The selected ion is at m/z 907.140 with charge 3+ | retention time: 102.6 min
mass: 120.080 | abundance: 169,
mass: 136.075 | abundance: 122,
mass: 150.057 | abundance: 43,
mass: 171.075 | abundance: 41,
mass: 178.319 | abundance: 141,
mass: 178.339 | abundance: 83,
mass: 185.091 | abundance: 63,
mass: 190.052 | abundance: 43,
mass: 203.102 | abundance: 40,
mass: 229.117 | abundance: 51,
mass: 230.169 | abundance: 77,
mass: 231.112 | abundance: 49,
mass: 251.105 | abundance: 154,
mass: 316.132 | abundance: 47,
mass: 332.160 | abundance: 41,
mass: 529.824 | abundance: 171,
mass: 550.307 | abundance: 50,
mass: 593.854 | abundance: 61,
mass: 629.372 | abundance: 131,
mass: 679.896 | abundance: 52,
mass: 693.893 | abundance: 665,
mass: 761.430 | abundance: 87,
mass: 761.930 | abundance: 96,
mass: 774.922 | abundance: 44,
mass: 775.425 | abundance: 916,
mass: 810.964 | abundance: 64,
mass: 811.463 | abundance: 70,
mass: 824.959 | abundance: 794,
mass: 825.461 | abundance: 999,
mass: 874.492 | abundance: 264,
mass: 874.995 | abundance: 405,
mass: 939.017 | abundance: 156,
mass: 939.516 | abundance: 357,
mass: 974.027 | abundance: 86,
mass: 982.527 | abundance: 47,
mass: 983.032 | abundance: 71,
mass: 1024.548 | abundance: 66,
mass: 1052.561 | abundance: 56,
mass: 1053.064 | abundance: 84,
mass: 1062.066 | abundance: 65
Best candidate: [TMT6plex]-IK[TMT6plex]WGDAGAEYVVESTGVFTTM
How sure: near certain, 99%
Mods: a TMT 6/10/11-plex tag on the N-terminus and a TMT 6/10/11-plex tag on K2
Intensity explained: 80%
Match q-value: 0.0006
Protein: Glyceraldehyde-3-phosphate dehydrogenase (GAPDH, P04406)
Protein positions: 85-105
Taxon: Homo sapiens
Annotation:
mass: 120.080 | abundance: 169 | ion: Imm-F,
mass: 136.075 | abundance: 122 | ion: Imm-Y,
mass: 150.057 | abundance: 43 | ion: y1,
mass: 171.075 | abundance: 41 | ion: ?,
mass: 178.319 | abundance: 141 | ion: ?,
mass: 178.339 | abundance: 83 | ion: ?,
mass: 185.091 | abundance: 63 | ion: TT-H2O internal,
mass: 190.052 | abundance: 43 | ion: ?,
mass: 203.102 | abundance: 40 | ion: TT internal,
mass: 229.117 | abundance: 51 | ion: VE internal,
mass: 230.169 | abundance: 77 | ion: whole tag,
mass: 231.112 | abundance: 49 | ion: ?,
mass: 251.105 | abundance: 154 | ion: y2,
mass: 316.132 | abundance: 47 | ion: ?,
mass: 332.160 | abundance: 41 | ion: ?,
mass: 529.824 | abundance: 171 | ion: b5^2,
mass: 550.307 | abundance: 50 | ion: ?,
mass: 593.854 | abundance: 61 | ion: b7^2,
mass: 629.372 | abundance: 131 | ion: b8^2,
mass: 679.896 | abundance: 52 | ion: ?,
mass: 693.893 | abundance: 665 | ion: b9^2,
mass: 761.430 | abundance: 87 | ion: ?,
mass: 761.930 | abundance: 96 | ion: ?,
mass: 774.922 | abundance: 44 | ion: ?,
mass: 775.425 | abundance: 916 | ion: b10^2,
mass: 810.964 | abundance: 64 | ion: ?,
mass: 811.463 | abundance: 70 | ion: ?,
mass: 824.959 | abundance: 794 | ion: b11^2,
mass: 825.461 | abundance: 999 | ion: b11^2 isotope,
mass: 874.492 | abundance: 264 | ion: b12^2,
mass: 874.995 | abundance: 405 | ion: b12^2 isotope,
mass: 939.017 | abundance: 156 | ion: b13^2,
mass: 939.516 | abundance: 357 | ion: ?,
mass: 974.027 | abundance: 86 | ion: ?,
mass: 982.527 | abundance: 47 | ion: b14^2,
mass: 983.032 | abundance: 71 | ion: b14^2 isotope,
mass: 1024.548 | abundance: 66 | ion: b15-NH3^2,
mass: 1052.561 | abundance: 56 | ion: b16-H2O^2,
mass: 1053.064 | abundance: 84 | ion: b16-H2O^2 isotope,
mass: 1062.066 | abundance: 65 | ion: ?

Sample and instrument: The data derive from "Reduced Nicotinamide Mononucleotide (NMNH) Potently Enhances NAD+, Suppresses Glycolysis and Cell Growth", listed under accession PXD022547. Sample origin: Homo sapiens. Sample conditions: material: cultured cells. The protease used was trypsin. Peptides were fragmented with HCD and the spectra were recorded on Orbitrap Fusion Lumos.